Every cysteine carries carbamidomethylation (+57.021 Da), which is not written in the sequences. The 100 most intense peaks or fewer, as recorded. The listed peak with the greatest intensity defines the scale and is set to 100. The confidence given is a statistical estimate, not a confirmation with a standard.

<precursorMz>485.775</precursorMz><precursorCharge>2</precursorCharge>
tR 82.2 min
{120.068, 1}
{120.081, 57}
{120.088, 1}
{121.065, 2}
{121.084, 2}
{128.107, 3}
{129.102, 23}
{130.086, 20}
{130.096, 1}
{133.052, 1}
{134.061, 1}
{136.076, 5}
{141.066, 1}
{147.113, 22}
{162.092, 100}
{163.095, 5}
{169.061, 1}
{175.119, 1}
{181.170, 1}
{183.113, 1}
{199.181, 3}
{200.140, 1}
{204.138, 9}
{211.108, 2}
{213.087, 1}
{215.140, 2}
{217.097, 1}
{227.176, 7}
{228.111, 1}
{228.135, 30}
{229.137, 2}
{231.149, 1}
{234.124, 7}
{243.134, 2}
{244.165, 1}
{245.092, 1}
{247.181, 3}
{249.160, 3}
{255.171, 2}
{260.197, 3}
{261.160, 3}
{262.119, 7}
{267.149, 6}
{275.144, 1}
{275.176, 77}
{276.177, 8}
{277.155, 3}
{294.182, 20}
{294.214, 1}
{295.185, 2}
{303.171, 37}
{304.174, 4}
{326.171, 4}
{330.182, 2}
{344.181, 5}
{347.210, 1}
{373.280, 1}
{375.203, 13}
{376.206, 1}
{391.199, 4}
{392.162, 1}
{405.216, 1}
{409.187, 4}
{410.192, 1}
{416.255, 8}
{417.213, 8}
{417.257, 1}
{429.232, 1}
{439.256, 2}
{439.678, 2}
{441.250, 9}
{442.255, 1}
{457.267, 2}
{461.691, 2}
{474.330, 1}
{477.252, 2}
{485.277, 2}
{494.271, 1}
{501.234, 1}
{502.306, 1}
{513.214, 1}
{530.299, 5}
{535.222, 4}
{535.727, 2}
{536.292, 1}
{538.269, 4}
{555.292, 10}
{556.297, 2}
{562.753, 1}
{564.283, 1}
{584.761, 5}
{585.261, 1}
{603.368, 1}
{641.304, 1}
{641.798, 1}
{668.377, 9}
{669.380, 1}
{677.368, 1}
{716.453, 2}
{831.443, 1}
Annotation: [(147.113, "y1 +K"), (294.182, "y2 +F"), (441.250, "y3 +F"), (555.292, "y4 +N"), (668.377, "y5 +I"), (831.443, "y6 +Y"), (303.171, "b2 +(+26.02)-IY"), (416.255, "b3 +I"), (530.299, "b4 +N"), (677.368, "b5 +F"), (129.102, "y1-H2O"), (130.086, "y1-NH3"), (277.155, "y2-NH3"), (538.269, "y4-NH3"), (275.176, "a2"), (502.306, "a4"), (200.140, "internal IN-CO"), (228.135, "internal IN"), (234.124, "internal NF-CO"), (262.119, "internal NF"), (375.203, "internal INF"), (391.199, "internal YIN"), (409.187, "internal NFF"), (120.081, "Imm-F"), (136.076, "Imm-Y"), (121.084, "Imm-F isotope"), (229.137, "internal IN isotope"), (276.177, "a2 isotope"), (295.185, "y2 isotope"), (304.174, "b2 isotope"), (376.206, "internal INF isotope"), (410.192, "internal NFF isotope"), (417.257, "b3 isotope"), (442.255, "y3 isotope"), (556.297, "y4 isotope"), (669.380, "y5 isotope")]
Interpretation: (+26.02)-IYINFFK
ID confidence: highly likely
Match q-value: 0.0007
Observed mass: 969.535 Da

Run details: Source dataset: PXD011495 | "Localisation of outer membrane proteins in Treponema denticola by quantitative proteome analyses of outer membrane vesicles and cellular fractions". The biological source of the sample is Treponema denticola ATCC 35405. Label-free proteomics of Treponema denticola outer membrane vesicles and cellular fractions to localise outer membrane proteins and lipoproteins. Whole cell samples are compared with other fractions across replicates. Sample conditions: strain: ATCC 35405. Proteins were subjected to digestion with trypsin. Note that the data were acquired on Q Exactive with HCD fragmentation.